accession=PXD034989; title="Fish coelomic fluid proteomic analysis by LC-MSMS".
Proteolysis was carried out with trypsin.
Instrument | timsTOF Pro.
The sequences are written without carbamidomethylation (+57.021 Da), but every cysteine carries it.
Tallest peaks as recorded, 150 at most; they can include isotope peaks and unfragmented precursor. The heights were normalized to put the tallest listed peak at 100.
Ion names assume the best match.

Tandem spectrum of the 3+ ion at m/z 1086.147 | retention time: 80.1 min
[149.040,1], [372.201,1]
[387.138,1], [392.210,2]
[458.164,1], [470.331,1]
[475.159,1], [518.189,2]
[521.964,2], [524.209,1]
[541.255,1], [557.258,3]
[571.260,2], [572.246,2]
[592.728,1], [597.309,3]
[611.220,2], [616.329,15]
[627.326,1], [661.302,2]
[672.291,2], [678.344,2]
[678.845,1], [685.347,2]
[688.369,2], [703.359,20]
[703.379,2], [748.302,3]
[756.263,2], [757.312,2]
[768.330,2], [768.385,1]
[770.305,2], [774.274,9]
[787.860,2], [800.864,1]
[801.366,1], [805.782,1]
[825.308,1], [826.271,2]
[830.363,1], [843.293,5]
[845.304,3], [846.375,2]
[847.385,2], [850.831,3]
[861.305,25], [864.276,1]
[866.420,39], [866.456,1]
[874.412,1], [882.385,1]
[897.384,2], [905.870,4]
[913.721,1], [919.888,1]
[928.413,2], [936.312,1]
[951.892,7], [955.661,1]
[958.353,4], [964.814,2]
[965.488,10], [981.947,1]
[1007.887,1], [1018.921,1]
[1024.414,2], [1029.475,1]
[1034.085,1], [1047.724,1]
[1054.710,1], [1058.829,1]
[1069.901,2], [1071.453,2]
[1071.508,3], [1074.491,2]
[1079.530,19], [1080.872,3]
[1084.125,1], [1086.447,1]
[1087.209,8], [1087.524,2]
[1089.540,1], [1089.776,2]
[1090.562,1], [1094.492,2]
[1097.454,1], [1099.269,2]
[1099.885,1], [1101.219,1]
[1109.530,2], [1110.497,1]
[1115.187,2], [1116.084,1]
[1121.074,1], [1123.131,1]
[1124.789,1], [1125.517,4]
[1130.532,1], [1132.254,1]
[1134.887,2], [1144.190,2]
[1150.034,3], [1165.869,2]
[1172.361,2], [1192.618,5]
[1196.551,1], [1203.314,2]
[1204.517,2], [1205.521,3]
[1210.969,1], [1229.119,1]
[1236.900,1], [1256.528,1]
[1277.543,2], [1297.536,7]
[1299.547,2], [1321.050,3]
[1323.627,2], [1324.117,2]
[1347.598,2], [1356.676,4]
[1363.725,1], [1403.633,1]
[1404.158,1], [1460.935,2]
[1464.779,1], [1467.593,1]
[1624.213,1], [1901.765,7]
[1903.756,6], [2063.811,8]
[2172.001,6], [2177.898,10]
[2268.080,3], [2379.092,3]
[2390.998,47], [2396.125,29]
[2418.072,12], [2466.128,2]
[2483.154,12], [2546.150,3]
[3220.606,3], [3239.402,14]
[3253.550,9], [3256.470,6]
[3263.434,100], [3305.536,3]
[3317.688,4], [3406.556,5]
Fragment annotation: [(616.329, "y6"), (703.359, "y7"), (866.420, "y8"), (965.488, "y9"), (1079.530, "y10"), (1192.618, "y11"), (678.344, "y12(2+)"), (1150.034, "y20(2+)"), (2396.125, "y21"), (2483.154, "y22"), (1323.627, "y23(2+)"), (611.220, "b5"), (774.274, "b6"), (861.305, "b7"), (958.353, "b8"), (1297.536, "b11"), (1901.765, "b16"), (2177.898, "b18"), (2390.998, "b20"), (685.347, "y7-18"), (928.413, "y16-17(2+)"), (2379.092, "y21-17"), (2466.128, "y22-17"), (756.263, "b6-18"), (843.293, "b7-18"), (518.189, "EDCL internal"), (678.845, "y12(2+) M+1")]
Possible sequences:
1) TM[Oxidation]SM[Oxidation]QYSPPELSEDCLYLNVYSPAEATK (90%)
Modified residues: oxidation on M2 and oxidation on M4; Calculated monoisotopic mass: 3255.4298 Da; Matched intensity: 43%; Bond coverage: 12 of 27; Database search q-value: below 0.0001; Neutral mass: 3255.419 Da